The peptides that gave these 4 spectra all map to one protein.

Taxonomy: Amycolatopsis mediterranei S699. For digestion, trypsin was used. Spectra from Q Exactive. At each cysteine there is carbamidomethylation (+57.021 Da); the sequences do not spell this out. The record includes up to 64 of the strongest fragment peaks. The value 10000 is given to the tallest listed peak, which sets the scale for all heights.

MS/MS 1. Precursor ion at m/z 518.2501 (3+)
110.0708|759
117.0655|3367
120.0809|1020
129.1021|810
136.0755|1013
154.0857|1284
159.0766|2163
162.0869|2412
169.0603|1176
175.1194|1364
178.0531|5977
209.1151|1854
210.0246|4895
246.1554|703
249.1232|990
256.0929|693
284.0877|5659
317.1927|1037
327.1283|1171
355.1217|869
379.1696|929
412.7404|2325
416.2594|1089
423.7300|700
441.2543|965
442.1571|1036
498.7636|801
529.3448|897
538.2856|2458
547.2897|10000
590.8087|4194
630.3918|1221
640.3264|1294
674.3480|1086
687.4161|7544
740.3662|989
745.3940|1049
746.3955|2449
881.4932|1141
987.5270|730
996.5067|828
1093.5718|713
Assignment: EGDASPDGHGTLVAAR
Probability: 0.99
Fragment ions:
110.0708|759 = immonium H
117.0655|3367 = unassigned
120.0809|1020 = unassigned
129.1021|810 = unassigned
136.0755|1013 = unassigned
154.0857|1284 = unassigned
159.0766|2163 = a2
162.0869|2412 = unassigned
169.0603|1176 = b2-18
175.1194|1364 = y1
178.0531|5977 = unassigned
209.1151|1854 = unassigned
210.0246|4895 = unassigned
246.1554|703 = y2
249.1232|990 = unassigned
256.0929|693 = unassigned
284.0877|5659 = b3-18
317.1927|1037 = y3
327.1283|1171 = unassigned
355.1217|869 = b4-18
379.1696|929 = unassigned
412.7404|2325 = y8^2
416.2594|1089 = y4
423.7300|700 = unassigned
441.2543|965 = y9^2
442.1571|1036 = b5-18
498.7636|801 = y10^2
529.3448|897 = y5
538.2856|2458 = y11-18^2
547.2897|10000 = y11^2
590.8087|4194 = y12^2
630.3918|1221 = y6
640.3264|1294 = unassigned
674.3480|1086 = unassigned
687.4161|7544 = y7
740.3662|989 = unassigned
745.3940|1049 = unassigned
746.3955|2449 = unassigned
881.4932|1141 = y9
987.5270|730 = unassigned
996.5067|828 = unassigned
1093.5718|713 = y11

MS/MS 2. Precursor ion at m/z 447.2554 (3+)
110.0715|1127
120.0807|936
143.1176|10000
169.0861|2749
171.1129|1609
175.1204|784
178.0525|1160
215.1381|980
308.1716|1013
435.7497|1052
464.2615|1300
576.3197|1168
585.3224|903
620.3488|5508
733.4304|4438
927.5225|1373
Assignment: GIEIGHIFQLGR
Probability: 0.99
Fragment ions:
110.0715|1127 = immonium H
120.0807|936 = immonium F
143.1176|10000 = a2
169.0861|2749 = unassigned
171.1129|1609 = b2
175.1204|784 = y1
178.0525|1160 = unassigned
215.1381|980 = unassigned
308.1716|1013 = int IGH
435.7497|1052 = y7^2
464.2615|1300 = y8^2
576.3197|1168 = y10-18^2
585.3224|903 = y10^2
620.3488|5508 = y5
733.4304|4438 = y6
927.5225|1373 = y8

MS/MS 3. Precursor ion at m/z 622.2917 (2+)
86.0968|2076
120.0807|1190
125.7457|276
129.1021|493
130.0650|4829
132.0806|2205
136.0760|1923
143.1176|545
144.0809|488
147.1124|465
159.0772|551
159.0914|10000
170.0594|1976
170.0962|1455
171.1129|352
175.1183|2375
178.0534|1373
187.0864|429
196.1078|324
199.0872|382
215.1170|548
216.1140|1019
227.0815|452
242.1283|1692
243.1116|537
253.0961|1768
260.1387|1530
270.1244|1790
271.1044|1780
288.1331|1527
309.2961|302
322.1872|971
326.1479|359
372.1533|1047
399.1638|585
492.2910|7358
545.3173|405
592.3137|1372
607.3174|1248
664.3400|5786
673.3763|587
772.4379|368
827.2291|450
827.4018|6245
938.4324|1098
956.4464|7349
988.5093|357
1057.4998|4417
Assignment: WTEYGDGLFR
Probability: 0.99
Fragment ions:
86.0968|2076 = immonium L/I
120.0807|1190 = immonium F
125.7457|276 = unassigned
129.1021|493 = unassigned
130.0650|4829 = unassigned
132.0806|2205 = unassigned
136.0760|1923 = immonium Y
143.1176|545 = int GL-28
144.0809|488 = unassigned
147.1124|465 = unassigned
159.0772|551 = unassigned
159.0914|10000 = immonium W
170.0594|1976 = unassigned
170.0962|1455 = unassigned
171.1129|352 = int GL
175.1183|2375 = y1
178.0534|1373 = unassigned
187.0864|429 = unassigned
196.1078|324 = unassigned
199.0872|382 = unassigned
215.1170|548 = unassigned
216.1140|1019 = unassigned
227.0815|452 = unassigned
242.1283|1692 = unassigned
243.1116|537 = unassigned
253.0961|1768 = unassigned
260.1387|1530 = a2
270.1244|1790 = b2-18
271.1044|1780 = unassigned
288.1331|1527 = b2
309.2961|302 = unassigned
322.1872|971 = y2
326.1479|359 = unassigned
372.1533|1047 = unassigned
399.1638|585 = b3-18
492.2910|7358 = y4
545.3173|405 = unassigned
592.3137|1372 = unassigned
607.3174|1248 = y5
664.3400|5786 = y6
673.3763|587 = unassigned
772.4379|368 = unassigned
827.2291|450 = unassigned
827.4018|6245 = y7
938.4324|1098 = y8-18
956.4464|7349 = y8
988.5093|357 = unassigned
1057.4998|4417 = y9

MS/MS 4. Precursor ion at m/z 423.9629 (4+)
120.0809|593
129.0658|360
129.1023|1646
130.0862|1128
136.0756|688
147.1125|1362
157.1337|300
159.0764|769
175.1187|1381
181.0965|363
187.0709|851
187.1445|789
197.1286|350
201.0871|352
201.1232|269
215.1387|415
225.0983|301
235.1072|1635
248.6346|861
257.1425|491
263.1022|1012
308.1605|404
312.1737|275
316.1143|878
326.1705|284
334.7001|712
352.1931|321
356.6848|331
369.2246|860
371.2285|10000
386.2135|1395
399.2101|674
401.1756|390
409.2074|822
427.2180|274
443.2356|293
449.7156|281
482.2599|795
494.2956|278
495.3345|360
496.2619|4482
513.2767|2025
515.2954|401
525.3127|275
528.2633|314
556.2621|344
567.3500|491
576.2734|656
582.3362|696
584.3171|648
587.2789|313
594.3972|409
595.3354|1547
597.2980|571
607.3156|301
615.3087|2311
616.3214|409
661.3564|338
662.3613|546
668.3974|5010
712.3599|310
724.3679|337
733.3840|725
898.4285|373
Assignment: TLREDPADAEVPSHR
Probability: 0.99
Fragment ions:
120.0809|593 = unassigned
129.0658|360 = unassigned
129.1023|1646 = unassigned
130.0862|1128 = unassigned
136.0756|688 = unassigned
147.1125|1362 = unassigned
157.1337|300 = unassigned
159.0764|769 = unassigned
175.1187|1381 = y1
181.0965|363 = unassigned
187.0709|851 = unassigned
187.1445|789 = a2
197.1286|350 = b2-18
201.0871|352 = unassigned
201.1232|269 = unassigned
215.1387|415 = b2
225.0983|301 = unassigned
235.1072|1635 = unassigned
248.6346|861 = y4^2
257.1425|491 = unassigned
263.1022|1012 = unassigned
308.1605|404 = b5^2
312.1737|275 = y2
316.1143|878 = int DAE
326.1705|284 = int EVP
334.7001|712 = unassigned
352.1931|321 = unassigned
356.6848|331 = b6^2
369.2246|860 = unassigned
371.2285|10000 = unassigned
386.2135|1395 = unassigned
399.2101|674 = y3
401.1756|390 = int RED
409.2074|822 = unassigned
427.2180|274 = unassigned
443.2356|293 = unassigned
449.7156|281 = b8^2
482.2599|795 = unassigned
494.2956|278 = unassigned
495.3345|360 = unassigned
496.2619|4482 = y4
513.2767|2025 = unassigned
515.2954|401 = unassigned
525.3127|275 = unassigned
528.2633|314 = unassigned
556.2621|344 = unassigned
567.3500|491 = unassigned
576.2734|656 = unassigned
582.3362|696 = unassigned
584.3171|648 = unassigned
587.2789|313 = unassigned
594.3972|409 = unassigned
595.3354|1547 = y5
597.2980|571 = b5-18
607.3156|301 = unassigned
615.3087|2311 = b5
616.3214|409 = unassigned
661.3564|338 = unassigned
662.3613|546 = unassigned
668.3974|5010 = unassigned
712.3599|310 = b6
724.3679|337 = y6
733.3840|725 = unassigned
898.4285|373 = b8

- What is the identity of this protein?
  Proline--tRNA ligase (proS, A0A9R0U7E2).

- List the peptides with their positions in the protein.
  TLREDPADAEVPSHR (12-26), WTEYGDGLFR (88-97), EGDASPDGHGTLVAAR (405-420), GIEIGHIFQLGR (421-432).

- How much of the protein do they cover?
  Of 582 residues, they cover 53 (9%).